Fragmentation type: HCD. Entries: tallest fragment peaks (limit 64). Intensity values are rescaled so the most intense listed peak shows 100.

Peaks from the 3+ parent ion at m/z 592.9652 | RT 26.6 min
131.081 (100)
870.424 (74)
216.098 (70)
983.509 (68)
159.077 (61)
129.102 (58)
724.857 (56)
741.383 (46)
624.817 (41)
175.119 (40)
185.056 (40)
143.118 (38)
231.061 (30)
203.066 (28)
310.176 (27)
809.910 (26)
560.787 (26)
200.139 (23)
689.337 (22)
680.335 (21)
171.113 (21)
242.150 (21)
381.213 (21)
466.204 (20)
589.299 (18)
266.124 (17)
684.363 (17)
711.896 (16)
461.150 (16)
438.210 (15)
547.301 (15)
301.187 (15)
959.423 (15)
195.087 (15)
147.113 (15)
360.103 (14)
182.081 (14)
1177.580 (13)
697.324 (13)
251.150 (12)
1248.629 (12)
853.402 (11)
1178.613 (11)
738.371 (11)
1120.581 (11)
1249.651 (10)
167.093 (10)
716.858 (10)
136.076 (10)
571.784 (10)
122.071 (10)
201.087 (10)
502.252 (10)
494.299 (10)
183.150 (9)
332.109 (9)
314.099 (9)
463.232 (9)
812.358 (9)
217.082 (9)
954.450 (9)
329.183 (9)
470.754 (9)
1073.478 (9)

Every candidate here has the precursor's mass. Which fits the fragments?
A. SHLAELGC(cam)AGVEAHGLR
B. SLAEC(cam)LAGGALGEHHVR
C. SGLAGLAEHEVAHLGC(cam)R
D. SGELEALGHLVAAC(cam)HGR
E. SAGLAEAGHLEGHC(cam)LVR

Answer: E, SAGLAEAGHLEGHC(cam)LVR.

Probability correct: 0.99
Peak annotations: 131.081 (a2), 143.118 (int. GL-28), 159.077 (b2), 167.093 (int. GH-28), 171.113 (int. GL), 175.119 (y1), 195.087 (int. GH), 201.087 (int. AE), 216.098 (b3), 242.150 (int. AGL), 251.150 (int. HL), 266.124 (int. AGH), 301.187 (a4), 329.183 (b4), 547.301 (y4), 560.787 (y9^2), 589.299 (y10^2), 624.817 (y11^2), 680.335 (y12-18^2), 684.363 (y5), 689.337 (y12^2), 724.857 (y13^2), 741.383 (y6), 809.910 (y15^2), 853.402 (y7-17), 870.424 (y7), 983.509 (y8), 1177.580 (y10), 1248.629 (y11)